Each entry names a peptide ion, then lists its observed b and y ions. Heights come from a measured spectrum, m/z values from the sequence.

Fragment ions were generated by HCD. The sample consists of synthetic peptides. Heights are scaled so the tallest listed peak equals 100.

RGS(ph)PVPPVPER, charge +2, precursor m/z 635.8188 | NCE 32
175.119 28 y1
214.130 10 b2
381.128 18 b3
401.214 11 y3
577.249 29 b5
597.336 3 y5
694.388 56 y6
870.423 9 b8
890.509 100 y8
1096.519 4 b10

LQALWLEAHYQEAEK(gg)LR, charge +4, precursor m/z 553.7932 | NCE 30
175.119 12 y1
242.150 64 b2
265.674 2 y3^2
288.203 19 y2
313.187 34 b3
330.195 2 y4^2
365.714 5 y5^2
426.271 8 b4
429.886 2 y9^3
496.579 1 y11^3
530.341 27 y3
534.274 3 y12^3
575.796 2 y8^2
596.301 13 y13^3
612.350 8 b5
633.995 3 y14^3
644.326 24 y9^2
657.674 2 y15^3
659.383 39 y4
677.351 5 b11^2
679.844 28 y10^2
700.360 2 y16^3
730.421 20 y5
741.872 4 b12^2
744.365 66 y11^2
800.908 100 y12^2
859.463 12 y6
893.947 79 y13^2
950.489 9 y14^2
986.008 2 y15^2
987.522 12 y7
1150.585 11 y8
1287.644 2 y9
1487.724 1 y11

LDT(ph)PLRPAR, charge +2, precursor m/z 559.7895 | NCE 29
175.119 9 y1
229.118 2 b2
250.159 1 y4^2
306.701 1 y5^2
343.209 24 y3
355.227 100 y6^2
410.132 2 b3
445.734 13 y7^2
499.310 6 y4
503.247 5 y8^2
709.447 3 y6
776.370 13 b6
944.460 2 b8

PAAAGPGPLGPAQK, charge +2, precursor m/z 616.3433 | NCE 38
147.113 7 y1
169.097 93 b2
240.134 100 b3
275.171 9 y2
311.171 17 b4
346.208 5 y3
355.713 4 y7^2
368.193 8 b5
432.751 11 y9^2
443.261 40 y4
461.261 7 y10^2
500.283 61 y5
522.267 5 b7
532.298 4 y12^2
613.367 6 y6
710.420 33 y7
732.404 4 b9
767.441 23 y8
789.425 7 b10
864.494 50 y9
886.478 3 b11
921.515 45 y10
957.515 2 b12
992.552 18 y11
1063.589 16 y12
1134.627 8 y13

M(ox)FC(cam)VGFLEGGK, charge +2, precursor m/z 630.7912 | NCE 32
147.113 24 y1
204.134 9 y2
261.156 55 y3
295.111 40 b2
390.198 35 y4
455.142 43 b3
483.739 2 y9^2
503.282 26 y5
554.210 2 b4
557.273 3 y10^2
611.232 2 b5
650.351 14 y6
707.372 100 y7
806.441 53 y8
871.384 1 b7
966.471 57 y9
1113.540 14 y10